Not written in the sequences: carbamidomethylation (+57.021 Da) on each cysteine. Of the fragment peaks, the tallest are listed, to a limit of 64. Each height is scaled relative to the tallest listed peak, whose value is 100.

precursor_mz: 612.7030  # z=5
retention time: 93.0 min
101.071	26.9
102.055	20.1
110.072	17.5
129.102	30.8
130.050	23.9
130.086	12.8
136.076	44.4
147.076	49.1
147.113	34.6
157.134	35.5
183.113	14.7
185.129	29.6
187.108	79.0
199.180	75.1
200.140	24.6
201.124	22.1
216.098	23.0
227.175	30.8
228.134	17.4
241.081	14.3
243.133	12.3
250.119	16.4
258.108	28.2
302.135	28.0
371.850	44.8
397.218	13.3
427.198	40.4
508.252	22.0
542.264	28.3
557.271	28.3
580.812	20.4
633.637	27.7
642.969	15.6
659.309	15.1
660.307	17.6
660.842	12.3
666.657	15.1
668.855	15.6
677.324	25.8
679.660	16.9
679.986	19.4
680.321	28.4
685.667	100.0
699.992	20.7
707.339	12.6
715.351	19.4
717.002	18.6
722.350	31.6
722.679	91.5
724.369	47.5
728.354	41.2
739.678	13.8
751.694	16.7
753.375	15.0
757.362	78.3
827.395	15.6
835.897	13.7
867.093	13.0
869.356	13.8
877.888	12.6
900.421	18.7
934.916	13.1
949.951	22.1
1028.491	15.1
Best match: LANYTNLSQGVVEHEEDEESRRREAK (0.90)
Error: +2.7 ppm | Bonds covered: 11 of 25 | Protein match: Solute carrier family 12 member 7 (SLC12A7, Q9Y666) | Location: 89-114 | Taxon: Homo sapiens | Neutral mass: 3058.479 Da | Stretches of unproven order: L1-A2, N3-N6, H14-D17, E18-A25
Assigned peaks:
ion	m/z
y17 3+	685.667
y19 3+	757.362
Imm-Y	136.076
y18 3+	728.354
a2	157.134
y1	147.113
y1-H2O	129.102
b2	185.129
y15 3+	633.637
Imm-Q	101.071
b6	677.324
y2-H2O	200.140
y15 2+	949.951
y2-NH3	201.124
y9 2+	580.812
Imm-E	102.055
y14 2+	900.421
Imm-H	110.072
b6-H2O	659.309
y16 3+	666.657
y13 2+	835.897
y1-NH3	130.086

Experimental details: The material is from Homo sapiens. The sample: material: colorectal tissue, microdissected cells (FFPE); clinical group: adenoma. Proteins were proteolysed with trypsin. Fragmented by HCD.